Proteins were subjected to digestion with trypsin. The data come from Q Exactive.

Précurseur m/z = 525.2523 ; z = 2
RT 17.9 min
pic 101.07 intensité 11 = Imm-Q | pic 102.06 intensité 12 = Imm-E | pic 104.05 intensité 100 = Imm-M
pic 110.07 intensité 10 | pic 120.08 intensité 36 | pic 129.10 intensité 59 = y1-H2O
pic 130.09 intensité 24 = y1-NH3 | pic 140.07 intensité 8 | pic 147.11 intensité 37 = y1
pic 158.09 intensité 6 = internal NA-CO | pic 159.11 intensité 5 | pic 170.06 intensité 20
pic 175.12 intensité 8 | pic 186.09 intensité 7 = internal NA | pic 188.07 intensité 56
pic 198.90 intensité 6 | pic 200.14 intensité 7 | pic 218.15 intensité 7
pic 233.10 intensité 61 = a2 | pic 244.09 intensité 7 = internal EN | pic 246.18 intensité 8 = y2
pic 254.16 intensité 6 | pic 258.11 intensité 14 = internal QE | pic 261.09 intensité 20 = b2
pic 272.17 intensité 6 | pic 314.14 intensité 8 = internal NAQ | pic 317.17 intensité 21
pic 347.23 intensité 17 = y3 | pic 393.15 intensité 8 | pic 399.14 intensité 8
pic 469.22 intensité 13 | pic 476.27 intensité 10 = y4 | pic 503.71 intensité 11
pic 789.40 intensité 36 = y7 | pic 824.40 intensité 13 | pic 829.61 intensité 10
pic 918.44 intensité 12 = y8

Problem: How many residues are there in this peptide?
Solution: The peptide has 9 residues.

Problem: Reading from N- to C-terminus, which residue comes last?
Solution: K, that is, lysine.

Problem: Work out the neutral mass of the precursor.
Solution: 1048.490 Da [(m/z − 1.00728) × 2].

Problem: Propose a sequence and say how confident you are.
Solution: MENAQETVK, very strong

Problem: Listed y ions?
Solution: y1, y2, y3, y4, y7 and y8.

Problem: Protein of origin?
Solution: Methyl-accepting chemotaxis protein (HMPREF9195_00600, A0AA87TFU6, Treponema medium), residues 214 to 222.